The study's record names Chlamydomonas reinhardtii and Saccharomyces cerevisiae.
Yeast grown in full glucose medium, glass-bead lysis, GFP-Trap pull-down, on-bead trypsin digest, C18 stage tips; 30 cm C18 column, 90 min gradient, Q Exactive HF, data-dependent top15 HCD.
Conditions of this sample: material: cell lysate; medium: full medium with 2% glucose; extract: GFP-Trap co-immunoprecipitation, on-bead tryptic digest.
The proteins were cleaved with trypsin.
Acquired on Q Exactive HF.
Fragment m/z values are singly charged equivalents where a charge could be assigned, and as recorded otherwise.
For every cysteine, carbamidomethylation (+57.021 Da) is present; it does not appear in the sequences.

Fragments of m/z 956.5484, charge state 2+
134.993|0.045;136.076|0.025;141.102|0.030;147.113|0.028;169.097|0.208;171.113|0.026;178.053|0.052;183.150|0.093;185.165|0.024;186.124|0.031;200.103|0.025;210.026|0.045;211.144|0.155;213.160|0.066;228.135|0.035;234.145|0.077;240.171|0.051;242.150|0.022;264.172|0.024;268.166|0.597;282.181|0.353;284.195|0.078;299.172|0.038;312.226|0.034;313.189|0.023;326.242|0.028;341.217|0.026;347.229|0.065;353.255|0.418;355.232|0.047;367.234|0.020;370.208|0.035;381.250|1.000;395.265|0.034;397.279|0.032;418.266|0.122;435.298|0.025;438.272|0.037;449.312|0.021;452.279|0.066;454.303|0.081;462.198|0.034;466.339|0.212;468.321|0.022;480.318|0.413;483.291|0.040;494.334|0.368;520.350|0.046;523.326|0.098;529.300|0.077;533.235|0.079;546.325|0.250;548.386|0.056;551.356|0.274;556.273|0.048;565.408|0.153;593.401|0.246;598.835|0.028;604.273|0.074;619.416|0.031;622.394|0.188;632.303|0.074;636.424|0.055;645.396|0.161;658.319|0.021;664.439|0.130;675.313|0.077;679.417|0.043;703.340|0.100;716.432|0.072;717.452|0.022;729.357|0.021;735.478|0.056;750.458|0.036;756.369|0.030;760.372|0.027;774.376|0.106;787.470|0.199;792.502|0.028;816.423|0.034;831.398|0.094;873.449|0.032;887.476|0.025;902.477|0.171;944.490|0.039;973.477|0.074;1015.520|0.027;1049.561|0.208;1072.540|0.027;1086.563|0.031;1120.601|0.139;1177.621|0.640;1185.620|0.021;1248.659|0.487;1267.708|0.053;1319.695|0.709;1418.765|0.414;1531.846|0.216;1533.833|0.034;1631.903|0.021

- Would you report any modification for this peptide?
  Negative.

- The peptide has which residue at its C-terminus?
  Lysine (K).

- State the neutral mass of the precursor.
  (m/z − 1.00728) × 2 = 1911.082 Da.

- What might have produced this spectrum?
  1) LPAVLVAAGAFDAAVQALSK (prob. 0.99)

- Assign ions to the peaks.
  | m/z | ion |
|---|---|
| 141.102 | int. PA-28 |
| 147.113 | y1 |
| 169.097 | int. PA |
| 171.113 | int. AV |
| 183.150 | a2 |
| 185.165 | int. VL-28 |
| 200.103 | int. QA |
| 211.144 | b2 |
| 213.160 | int. VL |
| 228.135 | int. VQ |
| 234.145 | y2 |
| 242.150 | int. VAA |
| 264.172 | b3-18 |
| 268.166 | int. PAV |
| 282.181 | b3 |
| 284.195 | int. AVL |
| 299.172 | int. AVQ |
| 312.226 | int. VLV |
| 313.189 | int. QAL |
| 347.229 | y3 |
| 353.255 | a4 |
| 355.232 | int. LVAA |
| 370.208 | int. AAVQ |
| 381.250 | b4 |
| 418.266 | y4 |
| 466.339 | a5 |
| 480.318 | int. PAVLV |
| 494.334 | b5 |
| 529.300 | y5-17 |
| 546.325 | y5 |
| 551.356 | int. PAVLVA |
| 565.408 | a6 |
| 593.401 | b6 |
| 645.396 | y6 |
| 664.439 | b7 |
| 716.432 | y7 |
| 735.478 | b8 |
| 787.470 | y8 |
| 792.502 | b9 |
| 1049.561 | y10 |
| 1120.601 | y11 |
| 1177.621 | y12 |
| 1248.659 | y13 |
| 1267.708 | b14 |
| 1319.695 | y14 |
| 1418.765 | y15 |
| 1531.846 | y16 |

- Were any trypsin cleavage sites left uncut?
  No, none.

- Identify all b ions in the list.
  b2, b3, b4, b5, b6, b7, b8, b9 and b14.

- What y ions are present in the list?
  y1, y2, y3, y4, y5, y6, y7, y8, y10, y11, y12, y13, y14, y15 and y16.

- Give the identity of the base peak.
  m/z 381.250 corresponds to b4, i.e. the first 4 residues (LPAV), charge 1+.